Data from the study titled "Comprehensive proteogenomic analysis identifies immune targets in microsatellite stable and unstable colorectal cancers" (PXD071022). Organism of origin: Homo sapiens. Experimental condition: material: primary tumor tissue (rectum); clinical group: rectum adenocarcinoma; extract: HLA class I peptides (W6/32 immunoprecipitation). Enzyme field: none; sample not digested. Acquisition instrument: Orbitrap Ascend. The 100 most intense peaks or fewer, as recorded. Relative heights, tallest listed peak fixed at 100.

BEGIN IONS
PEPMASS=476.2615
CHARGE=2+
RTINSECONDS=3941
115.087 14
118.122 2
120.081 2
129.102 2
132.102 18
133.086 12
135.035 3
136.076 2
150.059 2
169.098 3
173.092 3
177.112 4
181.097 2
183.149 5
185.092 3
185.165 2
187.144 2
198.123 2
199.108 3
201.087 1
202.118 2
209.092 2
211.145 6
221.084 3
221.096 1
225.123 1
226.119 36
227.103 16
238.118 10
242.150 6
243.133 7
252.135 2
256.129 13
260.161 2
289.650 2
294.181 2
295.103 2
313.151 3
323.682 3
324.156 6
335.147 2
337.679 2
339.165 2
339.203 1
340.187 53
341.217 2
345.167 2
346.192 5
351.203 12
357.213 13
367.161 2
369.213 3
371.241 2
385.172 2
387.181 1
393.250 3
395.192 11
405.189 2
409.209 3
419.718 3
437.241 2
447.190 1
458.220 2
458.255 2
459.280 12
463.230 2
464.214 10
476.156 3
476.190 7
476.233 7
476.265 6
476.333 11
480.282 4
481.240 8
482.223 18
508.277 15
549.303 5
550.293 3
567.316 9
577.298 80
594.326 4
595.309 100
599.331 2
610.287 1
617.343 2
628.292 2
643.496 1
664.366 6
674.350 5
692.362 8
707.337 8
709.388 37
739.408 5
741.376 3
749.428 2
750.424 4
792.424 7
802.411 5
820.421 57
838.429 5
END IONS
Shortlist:
* IPEPASPQL, probability 99%
Modifications: none
Calculated mass: 950.5073 Da
Backbone bonds with an ion: 8 of 8
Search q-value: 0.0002
Source protein: Mediator of DNA damage checkpoint protein 1 (MDC1, Q14676)
Protein positions: 1770-1778
Protein's organism: Homo sapiens
Precursor neutral mass: 950.508 Da
Assignments:
| m/z | ion |
|---|---|
| 595.309 | b6 |
| 577.298 | b6-H2O |
| 820.421 | b8 |
| 340.187 | b3 |
| 226.119 | internal PQ |
| 132.102 | y1 |
| 482.223 | internal PEPAS |
| 227.103 | internal PE |
| 508.277 | b5 |
| 256.129 | internal PAS |
| 357.213 | y3 |
| 395.192 | internal PEPA |
| 238.118 | internal PAS-H2O |
| 567.316 | a6 |
| 481.240 | internal PASPQ |
| 692.362 | b7 |
| 243.133 | y2-NH3 |
| 792.424 | a8 |
| 664.366 | a7 |
| 211.145 | b2 |
| 242.150 | y2-H2O |
| 476.265 | precursor 2+ |
| 324.156 | internal PEP |
| 183.149 | a2 |
| 838.429 | y8 |
| 802.411 | b8-H2O |
| 674.350 | b7-H2O |
| 594.326 | y6-H2O |
| 480.282 | a5 |
| 199.108 | internal PE-CO |
| 313.151 | internal SPQ |
| 741.376 | y7 |
| 185.092 | internal SP |
| 169.098 | internal PA |
| 437.241 | b4 |
| 260.161 | y2 |
| 209.092 | internal PE-H2O |
| 385.172 | internal EPAS |
| 198.123 | internal PQ-CO |
| 339.203 | y3-H2O |